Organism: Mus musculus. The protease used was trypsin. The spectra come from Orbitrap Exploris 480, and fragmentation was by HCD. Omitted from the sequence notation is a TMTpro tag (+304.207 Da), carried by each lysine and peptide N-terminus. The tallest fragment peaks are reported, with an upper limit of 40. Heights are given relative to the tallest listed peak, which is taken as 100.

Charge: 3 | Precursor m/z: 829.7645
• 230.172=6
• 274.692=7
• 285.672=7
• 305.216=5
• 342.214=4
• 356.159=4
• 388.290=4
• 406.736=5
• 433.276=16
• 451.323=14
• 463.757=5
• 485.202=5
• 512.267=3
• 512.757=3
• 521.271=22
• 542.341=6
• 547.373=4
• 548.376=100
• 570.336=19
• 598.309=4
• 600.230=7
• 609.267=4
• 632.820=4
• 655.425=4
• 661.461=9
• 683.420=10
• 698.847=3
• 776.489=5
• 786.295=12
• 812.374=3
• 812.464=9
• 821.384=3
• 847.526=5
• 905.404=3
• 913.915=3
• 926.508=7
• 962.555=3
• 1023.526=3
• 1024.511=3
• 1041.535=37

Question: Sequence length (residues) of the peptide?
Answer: It contains 17 residues.

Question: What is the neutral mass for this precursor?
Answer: 2486.272 Da [(m/z − 1.00728) × 3].

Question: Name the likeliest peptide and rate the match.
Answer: QHLENDPGSNEDADIPK (confident, 99%)

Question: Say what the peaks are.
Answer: y2^2 (274.692), b2^2 (285.672), whole tag (305.216), b3^2 (342.214), int(PGSN) (356.159), b4^2 (406.736), b1 (433.276), y1 (451.323), b5^2 (463.757), int(PGSNE) (485.202), b6-H2O^2 (512.267), b6-NH3^2 (512.757), b6^2 (521.271), a2 (542.341), y2 (548.376), b2 (570.336), b8^2 (598.309), int(PGSNED) (600.230), b9-H2O^2 (632.820), a3 (655.425), y3 (661.461), b3 (683.420), b10^2 (698.847), y4 (776.489), b12-NH3^2 (812.374), b4 (812.464), y5 (847.526), b14-NH3^2 (905.404), b14^2 (913.915), b5 (926.508), y6 (962.555), b6-H2O (1023.526), b6-NH3 (1024.511), b6 (1041.535)

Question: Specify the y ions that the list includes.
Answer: y1, y2, y3, y4, y5 and y6.

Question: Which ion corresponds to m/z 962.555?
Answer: The ion y6 gives the peak at m/z 962.555; it corresponds to the last 6 residues (DADIPK), charge 1+.

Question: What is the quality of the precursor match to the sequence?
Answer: The calculated value is m/z 829.7584, and the resulting error is +7.3 ppm.